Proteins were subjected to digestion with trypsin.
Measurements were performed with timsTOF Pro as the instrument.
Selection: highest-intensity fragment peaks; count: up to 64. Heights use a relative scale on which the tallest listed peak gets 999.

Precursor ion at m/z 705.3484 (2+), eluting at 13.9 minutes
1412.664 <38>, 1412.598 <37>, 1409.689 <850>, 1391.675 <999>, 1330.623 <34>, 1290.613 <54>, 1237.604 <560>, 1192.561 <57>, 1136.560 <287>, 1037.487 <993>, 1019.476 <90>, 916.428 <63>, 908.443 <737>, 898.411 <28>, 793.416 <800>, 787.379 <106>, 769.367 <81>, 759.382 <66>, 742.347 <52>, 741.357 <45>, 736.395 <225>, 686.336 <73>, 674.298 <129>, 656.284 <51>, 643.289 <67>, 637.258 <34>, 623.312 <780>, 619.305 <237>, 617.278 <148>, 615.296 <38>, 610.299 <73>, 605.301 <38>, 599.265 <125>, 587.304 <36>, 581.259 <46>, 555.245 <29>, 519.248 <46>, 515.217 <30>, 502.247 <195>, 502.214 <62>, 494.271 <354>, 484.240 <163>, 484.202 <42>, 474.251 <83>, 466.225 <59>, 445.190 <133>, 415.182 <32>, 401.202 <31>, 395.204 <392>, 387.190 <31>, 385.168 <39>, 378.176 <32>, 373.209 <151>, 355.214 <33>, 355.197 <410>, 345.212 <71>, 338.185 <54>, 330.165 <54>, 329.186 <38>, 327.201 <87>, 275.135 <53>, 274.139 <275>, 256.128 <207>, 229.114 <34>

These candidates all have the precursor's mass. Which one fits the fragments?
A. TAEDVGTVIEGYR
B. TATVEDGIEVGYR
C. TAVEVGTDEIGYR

Select B (TATVEDGIEVGYR). Matches among the b and y ions: 6 for A, 19 for B and 5 for C.

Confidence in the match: 0.99
Identified fragments: 1037.487 = y9, 1409.689 = precursor, 793.416 = y7, 623.312 = y5, 908.443 = y8, 1237.604 = y11, 355.197 = b4-H2O, 395.204 = y3, 494.271 = y4, 1136.560 = y10, 274.139 = b3, 619.305 = y11 2+, 736.395 = y6, 256.128 = b3-H2O, 502.247 = b5, 484.240 = b5-H2O, 373.209 = b4, 617.278 = b6, 445.190 = internal TVED, 674.298 = b7, 599.265 = b6-H2O, 787.379 = b8, 1019.476 = y9-H2O, 474.251 = a5, 769.367 = b8-H2O, 610.299 = y11-H2O 2+, 345.212 = a4, 759.382 = a8, 916.428 = b9, 338.185 = y2, 330.165 = internal TVE, 1290.613 = y12-H2O, 656.284 = b7-H2O, 519.248 = y9 2+, 605.301 = y5-H2O, 415.182 = internal EDGI, 378.176 = y3-NH3, 401.202 = internal ATVE, 898.411 = b9-H2O